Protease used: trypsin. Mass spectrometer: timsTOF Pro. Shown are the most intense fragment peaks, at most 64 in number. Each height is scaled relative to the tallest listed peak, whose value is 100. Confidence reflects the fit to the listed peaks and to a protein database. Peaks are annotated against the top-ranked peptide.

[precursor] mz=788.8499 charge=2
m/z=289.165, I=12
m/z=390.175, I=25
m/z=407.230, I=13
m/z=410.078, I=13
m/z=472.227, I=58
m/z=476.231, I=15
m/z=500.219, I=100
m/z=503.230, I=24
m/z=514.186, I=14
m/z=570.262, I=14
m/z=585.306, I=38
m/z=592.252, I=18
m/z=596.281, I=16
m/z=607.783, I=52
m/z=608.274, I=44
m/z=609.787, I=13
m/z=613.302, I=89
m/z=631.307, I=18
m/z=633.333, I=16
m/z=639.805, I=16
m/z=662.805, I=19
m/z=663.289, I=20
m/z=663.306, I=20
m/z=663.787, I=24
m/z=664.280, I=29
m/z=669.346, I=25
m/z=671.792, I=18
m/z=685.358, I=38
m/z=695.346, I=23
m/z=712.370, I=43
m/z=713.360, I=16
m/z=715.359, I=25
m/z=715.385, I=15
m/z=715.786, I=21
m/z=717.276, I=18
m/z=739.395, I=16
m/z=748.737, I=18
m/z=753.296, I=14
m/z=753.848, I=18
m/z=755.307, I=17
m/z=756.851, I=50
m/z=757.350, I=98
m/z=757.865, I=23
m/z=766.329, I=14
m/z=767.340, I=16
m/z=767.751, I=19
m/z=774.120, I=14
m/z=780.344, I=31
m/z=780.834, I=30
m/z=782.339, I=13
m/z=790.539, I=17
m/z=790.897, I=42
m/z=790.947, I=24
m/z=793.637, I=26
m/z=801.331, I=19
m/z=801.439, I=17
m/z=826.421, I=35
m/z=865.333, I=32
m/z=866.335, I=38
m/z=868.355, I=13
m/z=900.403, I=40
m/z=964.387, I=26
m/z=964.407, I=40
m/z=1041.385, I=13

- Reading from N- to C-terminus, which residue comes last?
  Arginine, written R.

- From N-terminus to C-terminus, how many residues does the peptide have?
  13 residues.

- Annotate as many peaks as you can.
  289.165 y2
472.227 a4
500.219 b4
585.306 a5
596.281 b5-NH3
607.783 y10^2+
613.302 b5
662.805 y11-H2O^2+
663.306 y11-NH3^2+
695.346 b6-NH3
712.370 b6
756.851 precursor-CH4SO^2+
780.344 precursor-NH3^2+
826.421 b7
865.333 y7
900.403 y8-CH4SO
964.407 y8

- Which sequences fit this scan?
  AYQHIVNEM[Oxidation]GENR (confidence 99%)

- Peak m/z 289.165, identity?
  The peak at m/z 289.165 is y2: the last 2 residues (NR), charge 1+.

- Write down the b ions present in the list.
  b4, b5, b6 and b7.

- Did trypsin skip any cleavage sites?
  No.